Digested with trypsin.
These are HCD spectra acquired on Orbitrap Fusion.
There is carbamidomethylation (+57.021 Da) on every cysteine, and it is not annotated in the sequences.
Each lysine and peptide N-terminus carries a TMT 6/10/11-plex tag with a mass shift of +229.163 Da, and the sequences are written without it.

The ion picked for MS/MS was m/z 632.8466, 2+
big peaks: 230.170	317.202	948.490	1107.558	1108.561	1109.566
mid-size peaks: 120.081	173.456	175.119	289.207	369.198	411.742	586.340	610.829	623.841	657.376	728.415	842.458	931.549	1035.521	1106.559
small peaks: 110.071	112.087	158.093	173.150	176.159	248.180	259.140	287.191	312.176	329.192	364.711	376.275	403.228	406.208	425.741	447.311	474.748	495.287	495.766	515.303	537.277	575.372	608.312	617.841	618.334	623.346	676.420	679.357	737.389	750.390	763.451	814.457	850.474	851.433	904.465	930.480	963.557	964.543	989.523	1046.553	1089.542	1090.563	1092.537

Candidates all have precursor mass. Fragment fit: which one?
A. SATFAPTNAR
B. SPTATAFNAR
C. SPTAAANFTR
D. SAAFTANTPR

SPTAAANFTR, choice C. Count the b and y ions that match: 5 for A, 10 for B, 16 for C and 5 for D.

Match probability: 99%
What each peak is:
112.087	immonium R-NH3
120.081	immonium F
158.093	y1-NH3
175.119	y1
230.170	whole tag
259.140	y2-NH3
289.207	a1
317.202	b1
406.208	y3-NH3
474.748	y9++
515.303	b3
537.277	y4
586.340	b4
608.312	y5
623.841	precursor-H2O++
657.376	b5
679.357	y6
728.415	b6
750.390	y7
814.457	a7
842.458	b7
851.433	y8
930.480	y9-H2O
948.490	y9
989.523	b8
1090.563	b9